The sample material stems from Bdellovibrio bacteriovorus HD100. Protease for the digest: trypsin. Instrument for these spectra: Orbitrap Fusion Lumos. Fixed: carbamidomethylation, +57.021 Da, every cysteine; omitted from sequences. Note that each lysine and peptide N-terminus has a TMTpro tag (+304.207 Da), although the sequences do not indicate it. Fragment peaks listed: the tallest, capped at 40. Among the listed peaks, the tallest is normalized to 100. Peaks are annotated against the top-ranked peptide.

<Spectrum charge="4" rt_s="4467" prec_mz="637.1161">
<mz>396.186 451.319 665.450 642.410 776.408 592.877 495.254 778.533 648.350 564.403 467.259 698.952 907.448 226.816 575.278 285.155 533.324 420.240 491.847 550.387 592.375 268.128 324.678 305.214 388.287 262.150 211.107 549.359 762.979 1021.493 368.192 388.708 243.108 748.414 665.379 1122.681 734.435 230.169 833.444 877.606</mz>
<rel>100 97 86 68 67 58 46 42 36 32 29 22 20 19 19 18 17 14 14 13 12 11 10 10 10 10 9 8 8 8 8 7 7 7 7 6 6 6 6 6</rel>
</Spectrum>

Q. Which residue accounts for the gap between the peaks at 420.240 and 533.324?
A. A difference of 113.084 is observed; it matches leucine or isoleucine (L/I), residue mass 113.084.

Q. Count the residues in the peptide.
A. 14 residues in total.

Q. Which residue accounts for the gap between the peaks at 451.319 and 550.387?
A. The step is 99.068; valine (V) has residue mass 99.068 and matches it.

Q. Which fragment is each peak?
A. 451.319 is y1 +K, 550.387 is y2 +V, 491.847 is y3^2 +K, 549.359 is y4^2 +D, 592.877 is y5^2 +S, 642.410 is y6^2 +V, 698.952 is y7^2 +L, 762.979 is y8^2 +Q, 420.240 is b1 +D, 533.324 is b2 +L, 648.350 is b3 +D, 776.408 is b4 +Q, 907.448 is b5 +M, 1021.493 is b6 +N, 748.414 is a4, 243.108 is internal-NQ, 734.435 is internal-VSDK, 305.214 is cleaved tag

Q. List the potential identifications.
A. DLDQMNQLVSDKVK
Posterior probability: 99%
Other contenders: none